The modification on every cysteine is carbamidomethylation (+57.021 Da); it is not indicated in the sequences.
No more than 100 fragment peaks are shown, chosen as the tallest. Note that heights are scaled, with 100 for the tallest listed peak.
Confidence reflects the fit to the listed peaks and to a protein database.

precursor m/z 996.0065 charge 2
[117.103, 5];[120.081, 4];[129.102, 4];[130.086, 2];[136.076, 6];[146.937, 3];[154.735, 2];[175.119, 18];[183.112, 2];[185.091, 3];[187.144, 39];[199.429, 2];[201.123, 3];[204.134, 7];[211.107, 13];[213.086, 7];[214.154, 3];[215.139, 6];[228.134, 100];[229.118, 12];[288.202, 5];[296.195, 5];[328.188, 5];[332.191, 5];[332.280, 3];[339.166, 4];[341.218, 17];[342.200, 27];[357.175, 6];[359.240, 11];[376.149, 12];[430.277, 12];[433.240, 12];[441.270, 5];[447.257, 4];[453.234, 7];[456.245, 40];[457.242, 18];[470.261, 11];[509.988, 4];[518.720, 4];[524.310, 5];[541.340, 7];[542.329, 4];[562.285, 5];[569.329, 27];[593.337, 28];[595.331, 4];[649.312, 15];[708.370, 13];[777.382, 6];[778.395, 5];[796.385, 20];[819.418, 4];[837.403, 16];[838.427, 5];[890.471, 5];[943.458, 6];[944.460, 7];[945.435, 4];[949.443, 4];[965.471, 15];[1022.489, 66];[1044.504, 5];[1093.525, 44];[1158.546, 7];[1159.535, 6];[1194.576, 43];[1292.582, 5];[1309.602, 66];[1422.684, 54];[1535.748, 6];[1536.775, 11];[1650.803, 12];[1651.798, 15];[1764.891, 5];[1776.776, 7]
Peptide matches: {"VQIDILDTAGQEDYAAIR": "99%"}
Calculated monoisotopic mass: 1990.0007 Da
Mass error: -1.1 ppm
Share of listed intensity explained: 67%
Precursor neutral mass: 1989.998 Da
Fragment annotation: imm. Y = 136.076, y1 = 175.119, internal ID-CO = 201.123, b2-NH3 = 211.107, b2 = 228.134, internal ID = 229.118, y2 = 288.202, b3 = 341.218, internal IDI = 342.200, internal QID = 357.175, y3 = 359.240, y4 = 430.277, b4 = 456.245, internal QIDI = 470.261, b5 = 569.329, y5 = 593.337, y6 = 708.370, y7 = 837.403, y8 = 965.471, y9 = 1022.489, y10 = 1093.525, y11 = 1194.576, y12-NH3 = 1292.582, y12 = 1309.602, y13 = 1422.684, y15 = 1650.803, y15 isotope = 1651.798

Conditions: Derived from Homo sapiens. Fragmentation technique: HCD.